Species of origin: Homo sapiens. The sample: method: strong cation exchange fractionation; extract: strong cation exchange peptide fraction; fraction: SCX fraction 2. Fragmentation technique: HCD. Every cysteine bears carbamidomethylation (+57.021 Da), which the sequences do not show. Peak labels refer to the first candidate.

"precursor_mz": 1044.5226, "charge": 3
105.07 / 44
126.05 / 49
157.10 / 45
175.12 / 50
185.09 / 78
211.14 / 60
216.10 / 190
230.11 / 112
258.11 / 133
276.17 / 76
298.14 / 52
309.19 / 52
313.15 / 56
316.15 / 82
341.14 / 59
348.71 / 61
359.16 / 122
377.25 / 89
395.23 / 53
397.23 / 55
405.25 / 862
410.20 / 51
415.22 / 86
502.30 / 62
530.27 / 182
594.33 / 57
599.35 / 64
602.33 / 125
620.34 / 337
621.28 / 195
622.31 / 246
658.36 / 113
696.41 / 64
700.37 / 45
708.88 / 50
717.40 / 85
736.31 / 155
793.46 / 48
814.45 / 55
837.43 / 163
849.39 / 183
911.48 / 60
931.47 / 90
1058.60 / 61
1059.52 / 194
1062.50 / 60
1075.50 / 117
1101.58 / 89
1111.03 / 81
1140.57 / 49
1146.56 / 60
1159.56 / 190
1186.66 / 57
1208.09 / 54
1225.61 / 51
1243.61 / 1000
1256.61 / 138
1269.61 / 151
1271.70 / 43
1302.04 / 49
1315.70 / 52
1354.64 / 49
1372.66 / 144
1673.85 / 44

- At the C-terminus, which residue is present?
  Residue: arginine (R).

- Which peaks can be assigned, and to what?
  y1	175.12
y2	276.17
y5	621.28
y6	736.31
y7	849.39
y9	1059.52
y9^2	530.27
y10	1146.56
y11	1243.61
y11^2	622.31
y12	1372.66
y19^2	1062.50
y20^2	1111.03
y21^2	1159.56
y22^2	1208.09
y23^2	1256.61
b2	216.10
b3	313.15
b4	410.20
b6	620.34
b7	717.40
b8	814.45
y11-H2O	1225.61
y12-H2O	1354.64
b6-H2O	602.33
b7-NH3	700.37
PS-CO internal	157.10
PS internal	185.09
PL internal	211.14
TQ internal	230.11
QE internal	258.11
LDS-H2O internal	298.14
LDS internal	316.15
QET-H2O internal	341.14
QET internal	359.16
PSPI internal	395.23
PPPL internal	405.25
PPPLP internal	502.30
PPPLPP internal	599.35

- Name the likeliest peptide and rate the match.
  #1 SQPPPLPPPPPPAQETQEPSPILDSEETR: very strong

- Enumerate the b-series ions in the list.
  b2, b3, b4, b6, b7 and b8.

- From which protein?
  Drebrin (DBN1, Q16643), residues 362 to 390.